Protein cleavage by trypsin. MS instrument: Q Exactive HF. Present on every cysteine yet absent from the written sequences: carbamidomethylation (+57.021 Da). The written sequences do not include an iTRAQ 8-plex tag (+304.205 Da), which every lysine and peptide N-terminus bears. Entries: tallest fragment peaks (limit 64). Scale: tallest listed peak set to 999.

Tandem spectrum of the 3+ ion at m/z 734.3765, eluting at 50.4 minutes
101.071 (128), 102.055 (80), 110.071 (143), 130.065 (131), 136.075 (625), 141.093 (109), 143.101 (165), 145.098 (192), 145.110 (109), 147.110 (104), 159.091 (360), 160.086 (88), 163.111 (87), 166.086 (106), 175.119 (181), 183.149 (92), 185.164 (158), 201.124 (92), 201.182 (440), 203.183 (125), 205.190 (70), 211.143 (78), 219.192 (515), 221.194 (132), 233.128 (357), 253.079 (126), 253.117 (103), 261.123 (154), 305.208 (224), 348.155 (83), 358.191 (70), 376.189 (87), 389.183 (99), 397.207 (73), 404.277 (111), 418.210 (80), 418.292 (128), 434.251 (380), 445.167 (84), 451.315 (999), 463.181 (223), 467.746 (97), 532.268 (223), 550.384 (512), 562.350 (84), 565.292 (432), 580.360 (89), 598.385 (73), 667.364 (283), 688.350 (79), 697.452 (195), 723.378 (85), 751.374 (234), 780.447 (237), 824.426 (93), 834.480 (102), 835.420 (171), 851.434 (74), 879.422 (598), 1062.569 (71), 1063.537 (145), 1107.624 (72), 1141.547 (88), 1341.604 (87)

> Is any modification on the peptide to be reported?
Negative.

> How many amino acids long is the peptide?
It contains 12 residues.

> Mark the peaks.
451.315 -> y1, 550.384 -> y2, 697.452 -> y3, 1062.569 -> y6, 434.251 -> b1, 565.292 -> b2, 751.374 -> b3, 879.422 -> b4, 1341.604 -> b8, 723.378 -> a3, 851.434 -> a4, 348.155 -> internal PYS, 463.181 -> internal PYSD, 101.071 -> Q immonium, 102.055 -> E immonium, 136.075 -> Y immonium, 159.091 -> W immonium, 305.208 -> intact tag

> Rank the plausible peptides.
{"EMWQPYSDYFVK": "99%"}